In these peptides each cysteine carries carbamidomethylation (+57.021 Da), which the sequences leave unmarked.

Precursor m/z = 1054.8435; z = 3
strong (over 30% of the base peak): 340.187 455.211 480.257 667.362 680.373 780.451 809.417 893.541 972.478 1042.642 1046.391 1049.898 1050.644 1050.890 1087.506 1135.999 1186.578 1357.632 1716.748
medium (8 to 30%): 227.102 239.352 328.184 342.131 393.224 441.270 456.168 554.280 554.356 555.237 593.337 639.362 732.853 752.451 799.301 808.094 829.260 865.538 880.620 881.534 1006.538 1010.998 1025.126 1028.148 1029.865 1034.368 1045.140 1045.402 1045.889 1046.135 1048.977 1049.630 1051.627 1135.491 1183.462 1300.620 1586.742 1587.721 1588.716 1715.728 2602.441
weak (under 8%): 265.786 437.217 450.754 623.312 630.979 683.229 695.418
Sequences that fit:
1. LPEIDVLLPEDNVEDNGNVDYESLSFAR (0.99)
Modified residues: none
Theoretical neutral mass: 3161.5041 Da
Mass error: +1.5 ppm
Explained intensity: 54%
Cleavages seen: 15 of 27
Protein: BRO1-like domain-containing protein (GL50803_00103709, A8B3S4)
Location: 623-650
Organism: Giardia intestinalis
Ions assigned:
* 227.10 = internal-PE
* 328.18 = internal-IDV
* 340.19 = b3
* 342.13 = internal-PED
* 393.22 = y3
* 441.27 = internal-IDVL
* 455.21 = internal-PEID
* 480.26 = y4
* 554.28 = internal-PEIDV
* 555.24 = internal-PEDNV
* 593.34 = y5
* 667.36 = b6
* 680.37 = y6
* 752.45 = a7
* 780.45 = b7
* 809.42 = y7
* 865.54 = a8
* 893.54 = b8
* 972.48 = y8
* 1087.51 = y9
* 1135.49 = y20++
* 1136.00 = y20++ M+1
* 1186.58 = y10
* 1300.62 = y11
* 1357.63 = y12
* 1715.73 = y15

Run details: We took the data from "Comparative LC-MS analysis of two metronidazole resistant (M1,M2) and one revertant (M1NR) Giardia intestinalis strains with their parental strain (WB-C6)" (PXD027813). The sample derives from Giardia lamblia ATCC 50803. Recorded for this sample: material: trophozoite cells; medium: TYI-S-33; strain: WB-C6; genotype: parental, metronidazole sensitive. Digestion of the proteins employed trypsin. Instrument: Q Exactive Plus; fragmentation: HCD.